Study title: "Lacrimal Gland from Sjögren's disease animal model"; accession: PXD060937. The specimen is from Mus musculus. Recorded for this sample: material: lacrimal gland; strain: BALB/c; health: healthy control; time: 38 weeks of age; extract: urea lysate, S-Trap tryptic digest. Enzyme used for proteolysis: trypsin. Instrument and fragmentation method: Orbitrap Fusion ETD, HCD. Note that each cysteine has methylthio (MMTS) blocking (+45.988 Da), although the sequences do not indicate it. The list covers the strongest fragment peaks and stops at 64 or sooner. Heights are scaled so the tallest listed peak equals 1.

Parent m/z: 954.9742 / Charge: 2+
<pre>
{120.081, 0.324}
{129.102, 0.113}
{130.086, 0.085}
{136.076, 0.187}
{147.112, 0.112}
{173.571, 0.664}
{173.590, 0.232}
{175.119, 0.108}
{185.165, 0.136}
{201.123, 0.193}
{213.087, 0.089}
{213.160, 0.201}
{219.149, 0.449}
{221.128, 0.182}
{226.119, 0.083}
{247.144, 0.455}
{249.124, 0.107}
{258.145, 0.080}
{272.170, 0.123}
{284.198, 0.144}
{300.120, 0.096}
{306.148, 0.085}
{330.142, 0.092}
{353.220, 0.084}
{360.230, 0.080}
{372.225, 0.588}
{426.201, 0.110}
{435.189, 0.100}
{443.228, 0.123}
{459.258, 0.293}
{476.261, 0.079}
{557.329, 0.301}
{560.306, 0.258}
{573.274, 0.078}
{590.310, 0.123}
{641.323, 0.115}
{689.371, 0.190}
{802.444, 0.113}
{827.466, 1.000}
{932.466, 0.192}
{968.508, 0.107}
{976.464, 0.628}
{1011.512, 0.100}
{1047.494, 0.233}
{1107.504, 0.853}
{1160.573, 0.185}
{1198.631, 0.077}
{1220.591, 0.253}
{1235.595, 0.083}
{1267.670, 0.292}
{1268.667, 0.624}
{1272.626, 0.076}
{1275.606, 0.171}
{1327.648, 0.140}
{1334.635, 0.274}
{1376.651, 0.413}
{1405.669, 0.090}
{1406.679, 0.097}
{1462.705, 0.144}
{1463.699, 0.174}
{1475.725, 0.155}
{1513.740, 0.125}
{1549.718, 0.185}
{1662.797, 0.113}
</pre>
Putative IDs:
1) FVLSGANIMCPGLTSPGAK | 0.99
Chemical formula: C83H137N21O24S3
Bonds covered: 13 of 18
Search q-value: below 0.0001
Measured neutral mass: 1907.934 Da
Residues whose order the peaks leave open: F1-V2, P11-L13, P16-A18
Assigned peaks:
m/z 120.081: Imm-F
m/z 129.102: y1-18
m/z 130.086: y1-17
m/z 147.112: y1
m/z 185.165: VL-28 internal
m/z 201.123: y2-17
m/z 213.160: VL internal
m/z 219.149: a2
m/z 226.119: PGA internal
m/z 247.144: b2
m/z 258.145: y3-17
m/z 330.142: SGAN internal
m/z 360.230: b3
m/z 372.225: y4
m/z 459.258: y5
m/z 560.306: y6
m/z 689.371: b7
m/z 802.444: b8
m/z 827.466: y9
m/z 976.464: y10
m/z 1107.504: y11
m/z 1220.591: y12
m/z 1334.635: y13
m/z 1405.669: y14
m/z 1406.679: y14 13C
m/z 1462.705: y15
m/z 1463.699: y15 13C
m/z 1549.718: y16
m/z 1662.797: y17
Probably mixed in: TFGEVTDLDNEVNGMLR (2+), giving y1 175.119, b2 249.124, b3 306.148, b4 435.189, y5 590.310, y8 932.466, y9 1047.494, y10 1160.573, y11 1275.606, y12 1376.651, y13 1475.725